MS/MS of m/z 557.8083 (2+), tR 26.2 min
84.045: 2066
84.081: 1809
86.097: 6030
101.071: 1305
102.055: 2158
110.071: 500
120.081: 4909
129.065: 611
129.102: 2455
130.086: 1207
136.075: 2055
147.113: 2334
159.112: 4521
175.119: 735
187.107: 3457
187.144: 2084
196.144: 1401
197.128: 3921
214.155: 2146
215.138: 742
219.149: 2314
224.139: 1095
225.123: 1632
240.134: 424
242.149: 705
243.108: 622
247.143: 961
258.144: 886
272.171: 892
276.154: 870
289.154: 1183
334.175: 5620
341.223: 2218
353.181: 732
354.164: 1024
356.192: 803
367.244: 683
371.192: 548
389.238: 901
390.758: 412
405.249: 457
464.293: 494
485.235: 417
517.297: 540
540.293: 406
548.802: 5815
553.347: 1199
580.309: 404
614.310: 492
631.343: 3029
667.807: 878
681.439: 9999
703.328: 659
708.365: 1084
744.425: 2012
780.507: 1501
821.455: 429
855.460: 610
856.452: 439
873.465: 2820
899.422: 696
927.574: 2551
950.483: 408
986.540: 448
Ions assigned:
- 147.113: y1
- 276.154: y2
- 389.238: y3
- 517.297: y4
- 631.343: y5
- 744.425: y6
- 873.465: y7
- 986.540: y8
- 242.149: b2
- 371.192: b3
- 129.102: y1-H2O
- 130.086: y1-NH3
- 258.144: y2-H2O
- 614.310: y5-NH3
- 855.460: y7-H2O
- 224.139: b2-H2O
- 225.123: b2-NH3
- 353.181: b3-H2O
- 354.164: b3-NH3
- 580.309: b5-H2O
- 708.365: b6-H2O
- 821.455: b7-H2O
- 950.483: b8-H2O
- 101.071: a1
- 214.155: a2
- 548.802: precursor-H2O++
- 356.192: internal INQ
- 485.235: internal EINQ
- 84.045: immonium E-H2O
- 84.081: immonium K-NH3
- 86.097: immonium L/I
- 102.055: immonium E
Match: QLEINQLEK
ID confidence: near certain
Next best: none in contention
Modifications: none
Precursor mass error: -0.8 ppm
Bond coverage: 8 of 8
Residues whose order the peaks leave open: none
Probably mixed in: SVFVPLRPAK (2+), giving b2 187.107, b3 334.175, y6 681.439, y7 780.507, y8 927.574

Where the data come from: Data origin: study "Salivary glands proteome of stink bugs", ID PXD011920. The sample: material: salivary glands (mature females); extract: soluble protein, trypsin digest. Protease: trypsin. Instrument used: Q Exactive Plus.